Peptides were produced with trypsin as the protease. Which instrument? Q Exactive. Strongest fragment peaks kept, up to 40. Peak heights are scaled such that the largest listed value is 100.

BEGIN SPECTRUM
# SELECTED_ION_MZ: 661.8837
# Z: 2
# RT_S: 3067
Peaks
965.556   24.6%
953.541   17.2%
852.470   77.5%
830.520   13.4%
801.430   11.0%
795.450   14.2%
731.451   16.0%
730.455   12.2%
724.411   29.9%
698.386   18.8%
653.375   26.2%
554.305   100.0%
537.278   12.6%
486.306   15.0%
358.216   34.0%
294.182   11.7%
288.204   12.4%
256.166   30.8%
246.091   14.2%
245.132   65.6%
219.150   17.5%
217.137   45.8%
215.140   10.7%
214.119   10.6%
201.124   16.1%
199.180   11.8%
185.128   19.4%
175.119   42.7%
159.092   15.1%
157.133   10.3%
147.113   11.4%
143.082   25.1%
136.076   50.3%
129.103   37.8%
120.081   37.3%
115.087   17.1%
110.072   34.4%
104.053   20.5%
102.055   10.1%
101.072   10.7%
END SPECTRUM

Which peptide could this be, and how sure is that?
MILLGAAVPPQGR
Confidence: 99%

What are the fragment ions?
- y1, 175.119
- y5, 554.305
- y6, 653.375
- y7, 724.411
- y8, 795.450
- y9, 852.470
- y10, 965.556
- b2, 245.132
- b3, 358.216
- y5-NH3, 537.278
- a2, 217.137
- AA-CO internal, 115.087
- AA internal, 143.082
- VPP internal, 294.182
- immonium Q, 101.072
- immonium M, 104.053

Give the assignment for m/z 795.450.
That peak, m/z 795.450, is y8: the last 8 residues (AAVPPQGR), charge 1+.

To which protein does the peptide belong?
Esterase (FRAAL3585, Q0RJT2), residues 93 to 105.

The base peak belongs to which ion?
The annotation at m/z 554.305 is y5, which stands for the last 5 residues (PPQGR), charge 1+.

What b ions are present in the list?
b2 and b3.